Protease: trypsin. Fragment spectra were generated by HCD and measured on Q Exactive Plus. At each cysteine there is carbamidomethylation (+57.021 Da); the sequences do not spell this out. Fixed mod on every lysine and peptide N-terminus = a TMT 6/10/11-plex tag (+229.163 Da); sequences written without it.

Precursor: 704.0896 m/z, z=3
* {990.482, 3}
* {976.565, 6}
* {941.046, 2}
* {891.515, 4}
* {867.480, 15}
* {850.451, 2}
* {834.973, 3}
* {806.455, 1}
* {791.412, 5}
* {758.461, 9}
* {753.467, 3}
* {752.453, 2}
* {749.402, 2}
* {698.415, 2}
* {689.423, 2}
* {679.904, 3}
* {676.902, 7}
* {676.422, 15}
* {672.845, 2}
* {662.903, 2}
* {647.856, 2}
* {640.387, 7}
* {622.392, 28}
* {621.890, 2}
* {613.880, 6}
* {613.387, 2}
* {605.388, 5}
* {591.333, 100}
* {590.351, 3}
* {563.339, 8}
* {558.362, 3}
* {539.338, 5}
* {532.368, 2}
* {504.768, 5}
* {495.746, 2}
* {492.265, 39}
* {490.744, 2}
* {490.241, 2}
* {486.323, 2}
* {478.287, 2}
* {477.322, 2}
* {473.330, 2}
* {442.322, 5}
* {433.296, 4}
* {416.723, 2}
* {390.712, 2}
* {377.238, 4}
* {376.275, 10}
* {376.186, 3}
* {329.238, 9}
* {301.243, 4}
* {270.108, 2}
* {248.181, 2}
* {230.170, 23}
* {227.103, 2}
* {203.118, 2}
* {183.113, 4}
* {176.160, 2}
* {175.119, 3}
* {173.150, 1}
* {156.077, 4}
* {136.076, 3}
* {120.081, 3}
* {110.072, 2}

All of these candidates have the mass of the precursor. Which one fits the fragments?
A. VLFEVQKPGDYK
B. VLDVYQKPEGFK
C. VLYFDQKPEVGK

VLYFDQKPEVGK, choice C.

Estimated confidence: 0.99
What each peak is: 120.081 imm(F) | 136.076 imm(Y) | 230.170 tag ion | 301.243 a1 | 329.238 b1 | 376.275 y1 | 433.296 y2 | 442.322 b2 | 532.368 y3 | 558.362 y6²⁺ | 605.388 b3 | 613.387 y7-H2O²⁺ | 613.880 y7-NH3²⁺ | 622.392 y7²⁺ | 676.902 b7²⁺ | 679.904 y8²⁺ | 698.415 prec-NH3³⁺ | 752.453 b4 | 758.461 y5 | 834.973 y10²⁺ | 867.480 b5 | 891.515 y11²⁺